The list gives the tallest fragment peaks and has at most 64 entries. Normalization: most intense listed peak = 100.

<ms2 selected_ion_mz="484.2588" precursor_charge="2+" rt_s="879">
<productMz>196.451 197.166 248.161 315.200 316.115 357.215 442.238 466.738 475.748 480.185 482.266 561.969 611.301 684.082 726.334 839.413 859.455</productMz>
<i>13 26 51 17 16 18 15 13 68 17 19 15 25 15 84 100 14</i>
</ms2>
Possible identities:
1) KLDEAYTK, probability 0.99
Chemical formula: C43H70N10O15
Monoisotopic mass: 966.5022 Da
Matched intensity: 72%
Bonds covered: 5 of 7
Protein match: Adhesion B (yfeA, O66870)
Taxon: Aquifex aeolicus
Observed mass: 966.503 Da
Order taken from the database: A5-Y6, T7-K8
Peak identities: 248.161 y2; 316.115 int(DEA); 357.215 b3; 475.748 p-NH3++; 482.266 y4; 611.301 y5; 726.334 y6; 839.413 y7

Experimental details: The sample originates from Aquifex aeolicus. Sample conditions: strain: VF5; material: cells; medium: SME mineral medium with H2/CO2 and thiosulfate; time: late exponential phase; extract: soluble fraction. Proteins were proteolysed with trypsin. Instrument: Q Exactive (fragmentation by HCD).